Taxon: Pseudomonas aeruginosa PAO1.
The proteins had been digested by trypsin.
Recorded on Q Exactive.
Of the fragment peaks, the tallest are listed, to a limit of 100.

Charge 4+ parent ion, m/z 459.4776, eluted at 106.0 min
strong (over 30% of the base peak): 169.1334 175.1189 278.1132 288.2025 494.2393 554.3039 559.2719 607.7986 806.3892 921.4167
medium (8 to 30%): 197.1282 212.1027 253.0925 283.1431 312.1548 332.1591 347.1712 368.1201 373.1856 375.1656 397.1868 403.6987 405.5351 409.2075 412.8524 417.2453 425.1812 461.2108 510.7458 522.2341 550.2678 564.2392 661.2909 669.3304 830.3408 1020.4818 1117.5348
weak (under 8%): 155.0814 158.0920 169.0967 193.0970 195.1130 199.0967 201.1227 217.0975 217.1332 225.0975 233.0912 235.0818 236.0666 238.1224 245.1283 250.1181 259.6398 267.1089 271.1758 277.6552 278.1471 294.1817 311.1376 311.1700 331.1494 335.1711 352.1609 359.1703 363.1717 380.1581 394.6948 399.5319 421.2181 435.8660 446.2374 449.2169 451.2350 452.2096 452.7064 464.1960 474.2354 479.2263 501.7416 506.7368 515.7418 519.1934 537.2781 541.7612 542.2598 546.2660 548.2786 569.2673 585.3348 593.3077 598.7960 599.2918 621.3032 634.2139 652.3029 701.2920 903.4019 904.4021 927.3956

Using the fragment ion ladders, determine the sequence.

A precursor at m/z 459.4776 with charge 4+ means a neutral mass of 1833.881 Da.

y ladder (C-terminus first), start = water + proton (19.018):
y1 175.1189: +156.1011 = R
y2 288.2025: +113.0836 = L/I
y3 417.2453: +129.0428 = E
y4 554.3039: +137.0586 = H
y5 669.3304: +115.0265 = D
y6 806.3892: +137.0588 = H
y7 921.4167: +115.0275 = D
y8 1020.4818: +99.0651 = V
y9 1117.5348: +97.0530 = P
Whole peptide (MH+) minus the last y ion: 717.35 = a stretch that the mass alone does not identify

b ladder from the N-terminus, baseline proton = 1.007:
b? 278.1132: +277.1059 = possibly N + Y (order not shown)
b? 425.1812: +147.0680 = F
b? 522.2341: +97.0529 = P
b? 621.3032: +99.0691 = V

b 621.3032 plus y 1117.5348 differs from the neutral mass plus two protons by 97.06 = P

That gives <gap 277.1059>FPVPPVDHDHELR; these steps do not settle the rest. L is written for L/I.

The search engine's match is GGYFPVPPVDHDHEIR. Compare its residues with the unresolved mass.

Gap 277.1059 -> GGY (277.106)
Whole peptide: calculated 1833.880 Da, measured 1833.881.

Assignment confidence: near certain
Annotation: 158.0920: y1-NH3 | 169.1334: internal PV-CO | 175.1189: y1 | 195.1130: internal PP | 197.1282: internal PV | 217.1332: internal FP-CO | 225.0975: internal DH-CO | 245.1283: internal FP | 250.1181: a3 | 253.0925: internal DH | 267.1089: internal HE | 271.1758: y2-NH3 | 277.6552: y4++ | 278.1132: b3 | 283.1431: internal YF-CO | 288.2025: y2 | 294.1817: internal PVP | 311.1376: internal YF | 312.1548: internal PVD | 335.1711: y5++ | 352.1609: internal VDH | 368.1201: internal DHD | 373.1856: y9+++ | 394.6948: y6-H2O++ | 397.1868: a4 | 403.6987: y6++ | 405.5351: y10+++ | 409.2075: internal PPVD | 417.2453: y3 | 425.1812: b4 | 449.2169: internal PVDH | 452.2096: y7-H2O++ | 461.2108: y7++ | 494.2393: a5 | 501.7416: y8-H2O++ | 510.7458: y8++ | 519.1934: internal HDHE | 522.2341: b5 | 537.2781: y4-NH3 | 546.2660: internal PPVDH | 550.2678: y9-H2O++ | 554.3039: y4 | 559.2719: y9++ | 564.2392: internal PVDHD | 593.3077: a6 | 598.7960: y10-H2O++ | 607.7986: y10++ | 621.3032: b6 | 652.3029: y5-NH3 | 661.2909: internal PPVDHD | 669.3304: y5 | 806.3892: y6 | 903.4019: y7-H2O | 921.4167: y7 | 1020.4818: y8 | 1117.5348: y9